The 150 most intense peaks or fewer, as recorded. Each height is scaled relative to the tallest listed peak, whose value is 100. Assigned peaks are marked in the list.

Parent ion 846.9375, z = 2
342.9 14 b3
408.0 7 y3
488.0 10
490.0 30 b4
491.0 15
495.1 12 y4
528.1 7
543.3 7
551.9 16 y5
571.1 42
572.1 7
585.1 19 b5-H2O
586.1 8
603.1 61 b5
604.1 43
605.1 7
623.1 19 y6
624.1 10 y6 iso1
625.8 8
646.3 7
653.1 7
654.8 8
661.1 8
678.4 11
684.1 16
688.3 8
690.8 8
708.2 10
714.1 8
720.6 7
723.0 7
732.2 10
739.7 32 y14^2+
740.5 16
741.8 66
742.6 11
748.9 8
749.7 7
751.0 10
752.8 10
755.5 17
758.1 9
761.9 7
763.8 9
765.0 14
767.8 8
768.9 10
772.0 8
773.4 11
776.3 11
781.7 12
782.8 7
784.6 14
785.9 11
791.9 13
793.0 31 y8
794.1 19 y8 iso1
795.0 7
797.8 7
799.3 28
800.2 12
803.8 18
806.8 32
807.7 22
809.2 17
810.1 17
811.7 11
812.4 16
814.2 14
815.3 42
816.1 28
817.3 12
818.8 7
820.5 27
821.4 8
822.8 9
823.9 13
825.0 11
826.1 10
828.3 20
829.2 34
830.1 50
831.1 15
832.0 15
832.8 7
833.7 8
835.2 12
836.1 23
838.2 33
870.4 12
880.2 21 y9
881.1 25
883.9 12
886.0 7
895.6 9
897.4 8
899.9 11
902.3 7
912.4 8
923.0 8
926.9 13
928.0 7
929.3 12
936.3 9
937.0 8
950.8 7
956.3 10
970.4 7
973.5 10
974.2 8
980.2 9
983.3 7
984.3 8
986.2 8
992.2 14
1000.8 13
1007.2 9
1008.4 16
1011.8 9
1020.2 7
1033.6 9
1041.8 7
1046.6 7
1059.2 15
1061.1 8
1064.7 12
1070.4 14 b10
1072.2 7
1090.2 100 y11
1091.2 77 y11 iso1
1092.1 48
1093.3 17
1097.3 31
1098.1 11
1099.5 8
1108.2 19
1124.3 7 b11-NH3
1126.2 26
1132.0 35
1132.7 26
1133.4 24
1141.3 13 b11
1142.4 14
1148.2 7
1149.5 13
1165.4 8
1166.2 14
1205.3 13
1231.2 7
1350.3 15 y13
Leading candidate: DVQFLPISGLAGSNM(+15.99)K [0.95]
Molecular formula: C74H121N19O24S
Precursor error: +3.1 ppm
Observed mass: 1691.860 Da
Stretches of unproven order: D1-V2, P6-I7, G9-L10, N14-K16

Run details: Protease used: trypsin. Fragmentation type: CID. The fragment scans are low resolution (about ±0.5 m/z).